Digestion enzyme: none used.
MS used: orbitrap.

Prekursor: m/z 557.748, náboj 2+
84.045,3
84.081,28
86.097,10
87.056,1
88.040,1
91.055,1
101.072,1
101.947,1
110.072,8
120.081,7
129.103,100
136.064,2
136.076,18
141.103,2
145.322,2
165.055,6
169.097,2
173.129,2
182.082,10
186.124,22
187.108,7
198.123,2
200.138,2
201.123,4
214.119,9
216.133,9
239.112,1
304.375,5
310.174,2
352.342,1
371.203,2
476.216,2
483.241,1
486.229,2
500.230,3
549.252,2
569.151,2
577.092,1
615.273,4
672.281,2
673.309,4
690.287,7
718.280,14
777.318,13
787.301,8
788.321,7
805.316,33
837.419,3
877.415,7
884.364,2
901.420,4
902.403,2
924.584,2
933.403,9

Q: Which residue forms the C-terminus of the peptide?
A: Residue: tyrosine (Y).

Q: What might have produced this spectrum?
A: DVRDECSKY
Estimated probability: 99%
Could also be: n/a

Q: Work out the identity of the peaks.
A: 84.045: Imm-E-H2O | 84.081: Imm-K-NH3 | 88.040: a1 | 136.076: Imm-Y | 182.082: y1 | 187.108: a2 | 310.174: y2 | 371.203: b3 | 486.229: b4 | 500.230: y8^2 | 615.273: b5 | 690.287: a6 | 718.280: b6 | 777.318: a7 | 787.301: b7-H2O | 805.316: b7 | 933.403: b8

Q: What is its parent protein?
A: Splicing factor U2AF 65 kDa subunit (U2AF2, P26368), residues 401 to 409.

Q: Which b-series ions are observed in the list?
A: b3, b4, b5, b6, b7 and b8.